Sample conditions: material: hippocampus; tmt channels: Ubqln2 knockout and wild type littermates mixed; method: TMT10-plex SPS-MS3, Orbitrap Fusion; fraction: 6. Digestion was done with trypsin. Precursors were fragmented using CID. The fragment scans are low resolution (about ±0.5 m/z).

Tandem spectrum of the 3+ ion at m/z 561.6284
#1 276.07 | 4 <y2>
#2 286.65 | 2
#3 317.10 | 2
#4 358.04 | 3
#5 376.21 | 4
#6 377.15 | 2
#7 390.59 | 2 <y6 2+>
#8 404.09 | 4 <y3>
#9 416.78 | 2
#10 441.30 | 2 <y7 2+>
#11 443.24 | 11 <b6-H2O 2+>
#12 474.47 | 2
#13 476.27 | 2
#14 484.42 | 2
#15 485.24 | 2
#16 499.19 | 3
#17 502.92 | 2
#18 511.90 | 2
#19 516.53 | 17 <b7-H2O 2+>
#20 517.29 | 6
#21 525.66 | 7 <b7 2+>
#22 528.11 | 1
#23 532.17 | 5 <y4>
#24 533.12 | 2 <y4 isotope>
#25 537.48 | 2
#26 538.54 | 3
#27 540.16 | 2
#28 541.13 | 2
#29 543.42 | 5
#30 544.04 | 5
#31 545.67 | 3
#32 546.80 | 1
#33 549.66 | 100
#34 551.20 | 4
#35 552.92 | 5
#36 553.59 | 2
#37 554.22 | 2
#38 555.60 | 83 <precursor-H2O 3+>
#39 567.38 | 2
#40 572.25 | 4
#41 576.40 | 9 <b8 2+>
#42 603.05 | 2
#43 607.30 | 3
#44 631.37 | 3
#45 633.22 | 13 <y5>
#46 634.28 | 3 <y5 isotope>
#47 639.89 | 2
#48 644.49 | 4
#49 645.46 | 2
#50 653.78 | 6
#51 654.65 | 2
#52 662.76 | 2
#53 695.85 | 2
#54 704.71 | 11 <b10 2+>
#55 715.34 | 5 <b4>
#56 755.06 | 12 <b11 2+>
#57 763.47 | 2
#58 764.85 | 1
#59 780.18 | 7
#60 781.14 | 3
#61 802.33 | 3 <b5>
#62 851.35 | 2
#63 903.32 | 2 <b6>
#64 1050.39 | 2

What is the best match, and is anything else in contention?
[TMT6plex]-DWLASTFTQQTR (very strong)